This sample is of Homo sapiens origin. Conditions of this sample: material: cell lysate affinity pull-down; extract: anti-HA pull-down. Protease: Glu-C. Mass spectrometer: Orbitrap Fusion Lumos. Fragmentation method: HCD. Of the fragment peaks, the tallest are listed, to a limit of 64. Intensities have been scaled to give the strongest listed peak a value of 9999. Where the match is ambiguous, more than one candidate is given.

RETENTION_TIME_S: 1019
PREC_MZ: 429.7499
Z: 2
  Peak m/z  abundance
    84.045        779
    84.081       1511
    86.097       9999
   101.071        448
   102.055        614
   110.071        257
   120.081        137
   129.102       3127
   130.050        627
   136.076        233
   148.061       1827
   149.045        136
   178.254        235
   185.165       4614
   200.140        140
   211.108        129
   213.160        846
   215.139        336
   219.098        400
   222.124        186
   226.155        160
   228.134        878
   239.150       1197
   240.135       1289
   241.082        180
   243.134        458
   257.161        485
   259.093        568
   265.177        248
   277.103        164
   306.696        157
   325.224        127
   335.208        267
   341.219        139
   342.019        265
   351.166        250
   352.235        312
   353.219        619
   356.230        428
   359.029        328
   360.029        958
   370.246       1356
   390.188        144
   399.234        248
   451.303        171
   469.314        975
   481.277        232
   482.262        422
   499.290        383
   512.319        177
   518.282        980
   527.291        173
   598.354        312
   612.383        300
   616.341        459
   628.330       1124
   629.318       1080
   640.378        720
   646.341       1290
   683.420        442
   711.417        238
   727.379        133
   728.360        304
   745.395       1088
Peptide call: IVQKIEE, 0.99
Modified residues: none; Elemental formula: C38H67N9O13; Calculated mass: 857.4858 Da; Error: -0.7 ppm; Intensity explained: 67%; Backbone bonds with an ion: 5 of 6; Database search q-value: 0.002; Organism: Homo sapiens; Observed mass: 857.485 Da; Stretches of unproven order: I1-V2
Annotated peaks:
y1: 148.061
y2: 277.103
y3: 390.188
y4: 518.282
y5: 646.341
b2: 213.160
b3: 341.219
b4: 469.314
y1-H2O: 130.050
y2-H2O: 259.093
y5-H2O: 628.330
y5-NH3: 629.318
b4-H2O: 451.303
b4-H2O++: 226.155
a2: 185.165
int(VQ-CO): 200.140
int(IE-CO): 215.139
int(VQ): 228.134
int(IE): 243.134
int(QK): 257.161
int(VQK): 356.230
int(QKI): 370.246
int(QKIE): 499.290
immonium E-H2O: 84.045
immonium K-NH3: 84.081
immonium L/I: 86.097
immonium Q: 101.071
immonium E: 102.055